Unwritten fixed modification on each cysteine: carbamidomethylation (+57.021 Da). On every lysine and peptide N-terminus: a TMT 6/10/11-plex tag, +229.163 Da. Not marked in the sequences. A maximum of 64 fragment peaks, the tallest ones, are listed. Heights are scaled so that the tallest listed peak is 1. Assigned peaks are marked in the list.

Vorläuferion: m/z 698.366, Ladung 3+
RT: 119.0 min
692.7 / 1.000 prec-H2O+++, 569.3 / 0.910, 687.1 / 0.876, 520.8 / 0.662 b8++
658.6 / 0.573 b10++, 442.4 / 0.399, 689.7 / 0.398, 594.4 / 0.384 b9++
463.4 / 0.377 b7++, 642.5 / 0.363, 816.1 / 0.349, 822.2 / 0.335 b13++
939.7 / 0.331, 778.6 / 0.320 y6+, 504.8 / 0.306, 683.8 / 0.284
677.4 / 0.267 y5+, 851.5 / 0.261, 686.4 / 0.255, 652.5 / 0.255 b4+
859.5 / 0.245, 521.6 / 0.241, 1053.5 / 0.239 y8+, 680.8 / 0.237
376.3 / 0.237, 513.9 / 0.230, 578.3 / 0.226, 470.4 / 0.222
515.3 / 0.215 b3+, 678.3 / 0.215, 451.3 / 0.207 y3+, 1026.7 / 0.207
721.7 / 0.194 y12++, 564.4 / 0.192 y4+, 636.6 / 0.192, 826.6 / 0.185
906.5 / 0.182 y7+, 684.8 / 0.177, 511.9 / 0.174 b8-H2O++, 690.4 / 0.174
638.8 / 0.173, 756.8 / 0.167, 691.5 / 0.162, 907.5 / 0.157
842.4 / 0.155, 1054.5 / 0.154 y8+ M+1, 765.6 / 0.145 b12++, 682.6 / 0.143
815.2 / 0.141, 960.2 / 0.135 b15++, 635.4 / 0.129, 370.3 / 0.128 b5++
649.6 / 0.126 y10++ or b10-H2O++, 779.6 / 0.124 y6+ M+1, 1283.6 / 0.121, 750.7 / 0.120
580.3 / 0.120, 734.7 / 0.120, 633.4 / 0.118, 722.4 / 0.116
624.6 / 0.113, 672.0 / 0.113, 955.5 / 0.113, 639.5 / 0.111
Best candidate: TALHSGEDFQTLLFER
Chance of being right: 99%
PTMs: only the fixed ones | Share of listed intensity explained: 39% | Bonds covered: 11 of 15 | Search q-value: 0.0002 | Protein match: Complement C1q tumor necrosis factor-related protein 6 (C1QTNF6, Q9BXI9) | Residues: 152-167 | Taxon: Homo sapiens

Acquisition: Sample source (organism): Homo sapiens. Proteolytic enzyme: trypsin. Measured on Orbitrap Fusion Lumos (CID). Low-resolution MS/MS; allow 0.5 m/z on fragment masses.